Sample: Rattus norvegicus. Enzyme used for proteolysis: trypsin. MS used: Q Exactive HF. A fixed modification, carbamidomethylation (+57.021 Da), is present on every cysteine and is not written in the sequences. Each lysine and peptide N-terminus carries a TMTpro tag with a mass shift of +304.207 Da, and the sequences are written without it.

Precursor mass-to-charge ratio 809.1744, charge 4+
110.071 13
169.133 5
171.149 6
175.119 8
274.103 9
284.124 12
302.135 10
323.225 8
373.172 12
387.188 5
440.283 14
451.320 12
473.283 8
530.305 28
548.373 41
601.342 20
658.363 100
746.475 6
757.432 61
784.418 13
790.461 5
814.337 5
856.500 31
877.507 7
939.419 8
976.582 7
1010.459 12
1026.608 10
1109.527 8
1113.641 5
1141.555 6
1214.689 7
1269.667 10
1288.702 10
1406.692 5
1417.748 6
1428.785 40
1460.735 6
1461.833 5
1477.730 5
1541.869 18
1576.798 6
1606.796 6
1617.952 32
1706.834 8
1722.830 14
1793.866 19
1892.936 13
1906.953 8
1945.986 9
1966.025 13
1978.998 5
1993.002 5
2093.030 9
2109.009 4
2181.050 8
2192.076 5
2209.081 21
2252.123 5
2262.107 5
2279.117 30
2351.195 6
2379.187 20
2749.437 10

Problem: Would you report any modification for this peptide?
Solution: No modification to report.

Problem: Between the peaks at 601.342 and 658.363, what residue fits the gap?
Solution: The gap equals 57.021 and corresponds to glycine (G), which has a residue mass of 57.021.

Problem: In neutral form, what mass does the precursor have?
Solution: Mass (neutral) 3232.668 Da, computed as (m/z − 1.00728) × 4.

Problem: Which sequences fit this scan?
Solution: VSDAISTQYPVVDHEFDAVVVGAGGAGLR (prob. 99%)

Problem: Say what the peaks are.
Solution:
| m/z | ion |
|---|---|
| 110.071 | H immonium |
| 175.119 | y1+ |
| 274.103 | int(SDA) |
| 387.188 | int(SDAI) |
| 473.283 | y5+ |
| 530.305 | y6+ |
| 601.342 | y7+ |
| 658.363 | y8+ |
| 757.432 | y9+ |
| 790.461 | b5+ |
| 856.500 | y10+ |
| 1026.608 | y12+ |
| 1269.667 | b9+ |
| 1288.702 | y14+ |
| 1406.692 | y28-H2O++ |
| 1417.748 | y15+ |
| 1945.986 | b15+ |
| 2262.107 | b18-NH3+ |
| 2279.117 | b18+ |

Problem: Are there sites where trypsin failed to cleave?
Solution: There are none.

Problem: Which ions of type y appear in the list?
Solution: y1, y5, y6, y7, y8, y9, y10, y12, y14 and y15.

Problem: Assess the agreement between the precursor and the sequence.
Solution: -0.1 ppm, based on a calculated m/z of 809.1745.